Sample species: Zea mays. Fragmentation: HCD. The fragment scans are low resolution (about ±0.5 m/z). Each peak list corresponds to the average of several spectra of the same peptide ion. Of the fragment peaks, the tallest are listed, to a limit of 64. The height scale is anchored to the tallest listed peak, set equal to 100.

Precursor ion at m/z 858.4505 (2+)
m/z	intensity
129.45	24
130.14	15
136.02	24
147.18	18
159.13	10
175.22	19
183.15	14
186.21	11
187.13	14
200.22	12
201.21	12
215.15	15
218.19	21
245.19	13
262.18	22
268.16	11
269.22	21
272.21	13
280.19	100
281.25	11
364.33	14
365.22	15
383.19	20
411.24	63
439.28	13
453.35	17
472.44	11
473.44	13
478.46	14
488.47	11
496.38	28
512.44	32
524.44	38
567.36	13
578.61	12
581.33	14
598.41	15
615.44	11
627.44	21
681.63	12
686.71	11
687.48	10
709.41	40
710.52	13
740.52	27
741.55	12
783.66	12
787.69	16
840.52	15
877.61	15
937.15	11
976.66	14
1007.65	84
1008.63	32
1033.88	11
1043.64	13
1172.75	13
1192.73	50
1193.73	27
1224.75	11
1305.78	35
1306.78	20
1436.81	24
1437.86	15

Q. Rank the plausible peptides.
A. AAHMLGQPAVLDFFAK
Assignment confidence: 99%

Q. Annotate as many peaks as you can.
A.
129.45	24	?
130.14	15	y1-NH3
136.02	24	?
147.18	18	y1
159.13	10	?
175.22	19	?
183.15	14	?
186.21	11	?
187.13	14	?
200.22	12	y2-H2O
201.21	12	y2-NH3
215.15	15	?
218.19	21	y2
245.19	13	?
262.18	22	b3-H2O
268.16	11	?
269.22	21	?
272.21	13	?
280.19	100	b3
281.25	11	?
364.33	14	?
365.22	15	y3
383.19	20	a4
411.24	63	b4
439.28	13	b9²⁺
453.35	17	?
472.44	11	?
473.44	13	?
478.46	14	?
488.47	11	?
496.38	28	a5
512.44	32	y4
524.44	38	b5
567.36	13	?
578.61	12	?
581.33	14	b6
598.41	15	?
615.44	11	?
627.44	21	y5
681.63	12	?
686.71	11	?
687.48	10	?
709.41	40	b7
710.52	13	b7 iso1
740.52	27	y6
741.55	12	y6 iso1
783.66	12	?
787.69	16	y14²⁺
840.52	15	?
877.61	15	b9
937.15	11	?
976.66	14	b10
1007.65	84	y9
1008.63	32	y9 iso1
1033.88	11	?
1043.64	13	?
1172.75	13	?
1192.73	50	y11
1193.73	27	y11 iso1
1224.75	11	?
1305.78	35	y12
1306.78	20	y12 iso1
1436.81	24	y13
1437.86	15	y13 iso1

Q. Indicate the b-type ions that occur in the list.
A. b3, b4, b5, b6, b7, b9 and b10.

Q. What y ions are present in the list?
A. y1, y2, y3, y4, y5, y6, y9, y11, y12, y13 and y14.

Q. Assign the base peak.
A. m/z 280.19 = b3; the first 3 residues (AAH), charge 1+.